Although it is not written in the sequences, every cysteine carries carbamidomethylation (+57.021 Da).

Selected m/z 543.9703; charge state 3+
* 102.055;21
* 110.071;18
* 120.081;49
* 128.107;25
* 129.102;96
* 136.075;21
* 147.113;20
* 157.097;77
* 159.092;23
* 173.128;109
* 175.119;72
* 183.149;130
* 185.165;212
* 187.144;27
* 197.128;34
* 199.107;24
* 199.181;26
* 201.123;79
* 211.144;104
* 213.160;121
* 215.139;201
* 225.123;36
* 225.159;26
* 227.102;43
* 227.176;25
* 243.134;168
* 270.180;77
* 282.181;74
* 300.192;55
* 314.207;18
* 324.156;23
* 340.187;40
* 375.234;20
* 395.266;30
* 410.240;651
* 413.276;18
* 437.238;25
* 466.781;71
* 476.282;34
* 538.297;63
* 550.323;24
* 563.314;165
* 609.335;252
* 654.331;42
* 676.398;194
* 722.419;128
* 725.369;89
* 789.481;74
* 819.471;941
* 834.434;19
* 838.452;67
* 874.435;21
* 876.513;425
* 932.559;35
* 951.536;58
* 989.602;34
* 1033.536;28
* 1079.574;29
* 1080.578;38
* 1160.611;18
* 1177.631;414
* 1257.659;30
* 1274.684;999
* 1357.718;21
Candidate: ELIPPELLANEHVR (0.99)
Modifications: none; Mass error: +0.3 ppm; Matched intensity: 34%; Cleavages seen: 9 of 13; Observed mass: 1628.889 Da
Fragment ions: 175.119 is y1 +R | 654.331 is y5 | 725.369 is y6 +A | 838.452 is y7 +L | 951.536 is y8 +L | 1080.578 is y9 +E | 1177.631 is y10 +P | 1274.684 is y11 +P | 243.134 is b2 +EL | 550.323 is b5 +IPP | 1160.611 is y10-NH3 | 1257.659 is y11-NH3 | 225.123 is b2-H2O | 102.055 is a1 | 215.139 is a2 | 538.297 is p-NH3³⁺ | 324.156 is int PPE | 340.187 is int PEL | 437.238 is int IPPE | 110.071 is H immonium

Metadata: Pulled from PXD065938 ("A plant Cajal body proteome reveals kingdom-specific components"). The sample under study is from Nicotiana benthamiana. Experimental condition: material: leaf nuclear fractions and isolated Cajal bodies; extract: fluorescence-activated sorted nuclei and particles, crosslink reversed; method: label-free, Orbitrap Exploris 480, top20 HCD; pooled peak list. The proteins had been digested by trypsin. Fragment m/z values are singly charged equivalents where a charge could be assigned, and as recorded otherwise.